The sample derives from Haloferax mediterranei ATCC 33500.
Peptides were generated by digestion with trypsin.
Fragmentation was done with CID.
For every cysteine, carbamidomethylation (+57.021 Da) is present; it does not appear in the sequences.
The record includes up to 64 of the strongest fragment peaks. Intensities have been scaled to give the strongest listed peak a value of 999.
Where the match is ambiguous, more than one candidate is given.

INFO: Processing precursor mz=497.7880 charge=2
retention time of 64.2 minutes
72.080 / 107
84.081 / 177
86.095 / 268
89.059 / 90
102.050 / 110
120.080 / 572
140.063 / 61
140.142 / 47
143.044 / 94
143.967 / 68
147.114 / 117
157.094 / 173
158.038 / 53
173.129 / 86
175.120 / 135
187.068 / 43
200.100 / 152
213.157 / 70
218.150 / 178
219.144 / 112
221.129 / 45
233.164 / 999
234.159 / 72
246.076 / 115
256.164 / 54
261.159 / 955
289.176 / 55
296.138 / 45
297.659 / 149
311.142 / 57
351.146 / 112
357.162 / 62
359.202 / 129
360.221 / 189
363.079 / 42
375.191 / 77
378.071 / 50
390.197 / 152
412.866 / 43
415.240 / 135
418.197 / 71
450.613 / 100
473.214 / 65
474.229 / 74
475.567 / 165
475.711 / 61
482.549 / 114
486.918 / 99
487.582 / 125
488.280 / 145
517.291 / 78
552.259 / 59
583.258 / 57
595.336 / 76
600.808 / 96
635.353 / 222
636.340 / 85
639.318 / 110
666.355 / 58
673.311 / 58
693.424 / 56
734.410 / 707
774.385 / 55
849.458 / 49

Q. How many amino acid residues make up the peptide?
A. It has 9 residues.

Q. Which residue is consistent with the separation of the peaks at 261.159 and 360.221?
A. The spacing of 99.062 matches valine (V), whose residue mass is 99.068.

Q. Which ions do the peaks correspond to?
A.
a2: 233.164
b2: 261.159
y7: 734.410
immonium F: 120.080
immonium L/I: 86.095
b5: 635.353
b3: 360.221
y2: 218.150
immonium K-NH3: 84.081
internal QA: 200.100
y5: 488.280
y7-NH3^2+: 359.202
y1: 147.114
immonium V: 72.080
internal LV: 213.157

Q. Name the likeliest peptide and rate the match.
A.
1) FLVFQAAAK 99%